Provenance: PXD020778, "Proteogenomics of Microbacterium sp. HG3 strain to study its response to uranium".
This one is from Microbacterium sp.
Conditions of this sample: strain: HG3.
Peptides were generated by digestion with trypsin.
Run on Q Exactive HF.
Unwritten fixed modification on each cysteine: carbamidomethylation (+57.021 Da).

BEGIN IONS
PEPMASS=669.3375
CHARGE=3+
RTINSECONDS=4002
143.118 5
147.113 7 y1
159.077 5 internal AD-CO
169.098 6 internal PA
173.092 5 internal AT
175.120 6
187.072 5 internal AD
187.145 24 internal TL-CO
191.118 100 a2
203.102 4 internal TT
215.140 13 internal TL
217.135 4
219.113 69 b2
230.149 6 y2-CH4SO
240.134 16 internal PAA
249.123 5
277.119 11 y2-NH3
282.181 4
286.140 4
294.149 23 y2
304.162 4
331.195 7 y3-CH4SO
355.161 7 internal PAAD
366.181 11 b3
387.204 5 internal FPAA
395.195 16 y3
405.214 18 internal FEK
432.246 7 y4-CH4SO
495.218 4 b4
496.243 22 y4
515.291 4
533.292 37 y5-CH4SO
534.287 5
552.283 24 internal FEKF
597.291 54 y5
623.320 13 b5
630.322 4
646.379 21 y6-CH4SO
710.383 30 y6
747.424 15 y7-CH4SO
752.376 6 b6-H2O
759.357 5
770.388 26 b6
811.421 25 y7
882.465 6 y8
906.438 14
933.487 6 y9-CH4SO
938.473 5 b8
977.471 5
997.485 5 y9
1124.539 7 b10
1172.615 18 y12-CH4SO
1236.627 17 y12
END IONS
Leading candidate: FAFEKFPAADATLTTTM(ox)K (confidence 0.99)
Formula: C92H140N20O28S
Monoisotopic mass: 2004.9867 Da
Intensity explained: 91%
Bonds covered: 15 of 17
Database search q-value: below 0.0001
Observed mass: 2004.991 Da